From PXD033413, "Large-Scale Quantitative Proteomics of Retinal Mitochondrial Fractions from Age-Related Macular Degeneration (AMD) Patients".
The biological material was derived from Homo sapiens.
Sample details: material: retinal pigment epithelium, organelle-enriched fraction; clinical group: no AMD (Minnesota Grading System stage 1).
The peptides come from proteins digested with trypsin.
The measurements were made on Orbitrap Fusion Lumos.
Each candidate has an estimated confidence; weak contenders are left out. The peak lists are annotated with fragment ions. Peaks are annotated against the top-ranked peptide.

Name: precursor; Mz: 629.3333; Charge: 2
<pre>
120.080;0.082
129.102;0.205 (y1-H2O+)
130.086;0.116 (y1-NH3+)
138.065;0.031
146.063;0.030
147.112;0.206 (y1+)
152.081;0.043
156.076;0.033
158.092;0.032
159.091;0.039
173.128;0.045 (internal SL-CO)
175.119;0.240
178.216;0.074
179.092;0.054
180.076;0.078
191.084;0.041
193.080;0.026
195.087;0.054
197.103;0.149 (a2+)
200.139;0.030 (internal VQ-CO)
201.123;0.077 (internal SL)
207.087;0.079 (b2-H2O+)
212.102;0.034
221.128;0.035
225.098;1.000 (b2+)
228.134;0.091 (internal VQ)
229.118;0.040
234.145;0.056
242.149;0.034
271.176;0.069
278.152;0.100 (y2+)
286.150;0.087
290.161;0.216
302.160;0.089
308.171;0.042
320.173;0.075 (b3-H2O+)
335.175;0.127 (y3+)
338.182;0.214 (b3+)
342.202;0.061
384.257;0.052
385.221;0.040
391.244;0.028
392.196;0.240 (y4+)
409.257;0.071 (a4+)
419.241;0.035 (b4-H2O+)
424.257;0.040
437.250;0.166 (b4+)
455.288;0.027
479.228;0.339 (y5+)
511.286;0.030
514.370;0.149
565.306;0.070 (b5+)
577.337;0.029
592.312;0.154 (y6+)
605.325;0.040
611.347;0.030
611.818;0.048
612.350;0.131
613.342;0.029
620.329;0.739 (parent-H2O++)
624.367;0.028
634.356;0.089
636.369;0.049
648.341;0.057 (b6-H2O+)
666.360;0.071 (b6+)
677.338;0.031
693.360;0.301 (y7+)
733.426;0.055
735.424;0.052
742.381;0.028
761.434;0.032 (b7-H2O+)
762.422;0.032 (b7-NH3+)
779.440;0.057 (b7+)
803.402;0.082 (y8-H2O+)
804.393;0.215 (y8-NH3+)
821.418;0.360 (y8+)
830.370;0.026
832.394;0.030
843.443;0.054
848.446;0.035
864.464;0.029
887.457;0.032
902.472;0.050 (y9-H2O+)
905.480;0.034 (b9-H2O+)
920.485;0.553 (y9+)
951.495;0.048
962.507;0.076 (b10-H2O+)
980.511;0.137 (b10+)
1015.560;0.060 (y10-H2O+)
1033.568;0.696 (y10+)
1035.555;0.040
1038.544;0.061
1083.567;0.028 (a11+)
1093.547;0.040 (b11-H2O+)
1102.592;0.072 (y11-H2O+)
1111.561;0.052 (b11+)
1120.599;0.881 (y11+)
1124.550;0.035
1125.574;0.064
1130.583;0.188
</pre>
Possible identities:
#1 HSLVQTLSGGMK - 99%
Mods: none
Mass error: -2.1 ppm
Bonds covered: 11 of 11
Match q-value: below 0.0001
From protein: ATP-binding cassette sub-family A member 2 (ABCA2, Q9BZC7)
Taxon: Homo sapiens
Measured neutral mass: 1256.652 Da
Stretches of unproven order: none